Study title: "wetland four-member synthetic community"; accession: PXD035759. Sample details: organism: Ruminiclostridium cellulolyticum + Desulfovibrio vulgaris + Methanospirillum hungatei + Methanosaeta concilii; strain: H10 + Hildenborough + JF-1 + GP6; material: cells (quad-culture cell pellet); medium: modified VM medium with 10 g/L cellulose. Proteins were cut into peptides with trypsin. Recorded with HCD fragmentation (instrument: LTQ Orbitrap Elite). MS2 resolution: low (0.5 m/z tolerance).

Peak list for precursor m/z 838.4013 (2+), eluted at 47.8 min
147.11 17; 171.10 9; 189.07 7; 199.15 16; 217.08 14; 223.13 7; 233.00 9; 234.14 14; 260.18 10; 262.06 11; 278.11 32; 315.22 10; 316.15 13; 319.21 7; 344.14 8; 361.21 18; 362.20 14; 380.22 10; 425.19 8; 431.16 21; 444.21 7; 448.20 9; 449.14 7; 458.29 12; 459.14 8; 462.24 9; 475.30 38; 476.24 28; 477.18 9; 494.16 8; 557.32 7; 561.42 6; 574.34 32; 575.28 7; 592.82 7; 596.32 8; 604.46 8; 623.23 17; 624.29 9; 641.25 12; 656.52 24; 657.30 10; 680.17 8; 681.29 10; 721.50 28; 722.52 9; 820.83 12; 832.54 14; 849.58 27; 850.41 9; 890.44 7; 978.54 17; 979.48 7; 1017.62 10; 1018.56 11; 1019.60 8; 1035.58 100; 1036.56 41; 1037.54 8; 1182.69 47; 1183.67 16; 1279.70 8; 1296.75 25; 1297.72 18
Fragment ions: 147.11 y1 +K, 260.18 y2 +L, 361.21 y3 +T, 475.30 y4 +N, 574.34 y5 +V, 721.50 y6 +F, 849.58 y7 +Q, 425.19 y7++, 978.54 y8 +E, 1035.58 y9 +G, 1182.69 y10 +F, 1296.75 y11 +N, 217.08 b2 +ES, 380.22 b3 +Y, 494.16 b4 +N, 641.25 b5 +F, 344.14 y3-NH3, 458.29 y4-NH3, 557.32 y5-NH3, 1018.56 y9-NH3, 1279.70 y11-NH3, 199.15 b2-H2O, 623.23 b5-H2O, 681.29 b6-NH3, 189.07 a2, 575.28 y5 iso1, 722.52 y6 iso1, 850.41 y7 iso1, 979.48 y8 iso1, 1019.60 y9-NH3 iso1, 1036.56 y9 iso1, 1183.67 y10 iso1, 1297.72 y11 iso1
Proposed sequence: ESYNFGEQFVNTLK, 0.99
Precursor mass error: -0.5 ppm
Share of listed intensity explained: 63%
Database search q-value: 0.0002
Organism: Ruminiclostridium cellulolyticum
Precursor neutral mass: 1674.788 Da
Order not shown by the fragments: E1-S2